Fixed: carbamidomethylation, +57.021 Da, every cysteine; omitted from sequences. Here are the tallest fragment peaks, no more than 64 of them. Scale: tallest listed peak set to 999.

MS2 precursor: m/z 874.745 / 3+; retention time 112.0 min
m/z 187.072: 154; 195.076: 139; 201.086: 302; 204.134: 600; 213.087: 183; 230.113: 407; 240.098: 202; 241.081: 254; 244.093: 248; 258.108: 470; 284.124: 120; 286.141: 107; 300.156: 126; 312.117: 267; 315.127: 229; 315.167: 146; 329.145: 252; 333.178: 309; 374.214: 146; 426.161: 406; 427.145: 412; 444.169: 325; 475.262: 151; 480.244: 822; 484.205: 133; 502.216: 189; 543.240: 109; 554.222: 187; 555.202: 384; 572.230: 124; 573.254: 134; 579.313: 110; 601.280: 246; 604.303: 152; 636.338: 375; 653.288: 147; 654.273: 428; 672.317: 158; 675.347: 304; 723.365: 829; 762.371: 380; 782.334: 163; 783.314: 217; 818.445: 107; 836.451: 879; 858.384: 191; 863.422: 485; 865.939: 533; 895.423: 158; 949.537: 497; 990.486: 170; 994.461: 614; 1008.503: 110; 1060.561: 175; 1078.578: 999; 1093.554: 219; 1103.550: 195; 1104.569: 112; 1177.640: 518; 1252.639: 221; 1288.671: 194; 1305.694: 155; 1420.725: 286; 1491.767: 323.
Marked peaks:
* 374.214 = y4
* 475.262 = y5
* 604.303 = y6
* 675.347 = y7
* 762.371 = y8
* 863.422 = y9
* 994.461 = y10
* 201.086 = b2
* 300.156 = b3
* 502.216 = b5
* 601.280 = b6
* 672.317 = b7
* 858.384 = b9
* 484.205 = b5-H2O
Match: AEVSDVAN[Deamidated]AVLDGTDAVMTSAETAAGR
Posterior probability: 95%
Mods: deamidation on N8 | Molecular formula: C106H176N30O45S | Calculated monoisotopic mass: 2621.2127 Da | Intensity explained: 19% | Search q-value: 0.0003 | Protein match: Pyruvate kinase (pykA1, Q1LR38) | Measured neutral mass: 2621.213 Da | Stretches of unproven order: A1-E2, S4-D5, N8-A9, V10-V17, A24-R27

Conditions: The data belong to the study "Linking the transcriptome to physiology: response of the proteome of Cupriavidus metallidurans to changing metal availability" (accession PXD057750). The specimen is from Cupriavidus metallidurans CH34. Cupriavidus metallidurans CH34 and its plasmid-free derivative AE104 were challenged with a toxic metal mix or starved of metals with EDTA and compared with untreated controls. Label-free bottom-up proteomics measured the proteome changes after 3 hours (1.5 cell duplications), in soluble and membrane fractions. Experimental condition: medium: Tris-buffered mineral salt medium with sodium gluconate. The protein sample was treated with trypsin for digestion. Instrument: Orbitrap Exploris 480 (fragmentation by HCD).